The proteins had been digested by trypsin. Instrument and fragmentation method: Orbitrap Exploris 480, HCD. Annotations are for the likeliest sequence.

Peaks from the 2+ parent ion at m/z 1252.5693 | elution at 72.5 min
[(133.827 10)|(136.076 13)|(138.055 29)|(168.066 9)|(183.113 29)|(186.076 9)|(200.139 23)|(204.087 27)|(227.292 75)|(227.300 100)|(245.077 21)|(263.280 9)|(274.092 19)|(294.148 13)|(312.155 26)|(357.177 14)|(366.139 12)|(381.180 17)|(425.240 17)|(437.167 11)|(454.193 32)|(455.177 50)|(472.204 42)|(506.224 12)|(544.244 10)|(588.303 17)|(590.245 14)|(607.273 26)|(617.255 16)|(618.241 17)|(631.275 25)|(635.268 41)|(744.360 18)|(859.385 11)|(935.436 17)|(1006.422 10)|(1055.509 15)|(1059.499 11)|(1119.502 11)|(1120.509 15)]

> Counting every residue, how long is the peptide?
20 residues.

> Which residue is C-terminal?
It is lysine (K).

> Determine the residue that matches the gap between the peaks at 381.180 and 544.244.
A gap of 163.064 fits tyrosine (Y), residue mass 163.063.

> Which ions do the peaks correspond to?
294.148 is y2, 381.180 is y3, 544.244 is y4, 631.275 is y5, 744.360 is y6, 859.385 is y7, 1006.422 is y8, 1119.502 is y9, 935.436 is y15²⁺, 357.177 is b3, 472.204 is b4, 635.268 is b5, 1059.499 is b9, 1055.509 is y9-CH4SO, 454.193 is b4-H2O, 455.177 is b4-NH3, 617.255 is b5-H2O, 618.241 is b5-NH3, 200.139 is a2, 607.273 is a5, 245.077 is internal ED, 312.155 is internal PVD, 425.240 is internal PVDI, 588.303 is internal PVDIY, 136.076 is imm(Y), 1120.509 is y9 M+1

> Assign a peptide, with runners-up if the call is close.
{"QVEDYPVDIYYLM(+15.99)DLSYSM(+15.99)K": "confident"}

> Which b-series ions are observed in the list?
b3, b4, b5 and b9.

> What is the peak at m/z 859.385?
What appears at m/z 859.385 is y7, namely the last 7 residues (DLSYSMK), charge 1+.

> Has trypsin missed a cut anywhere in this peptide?
No, none.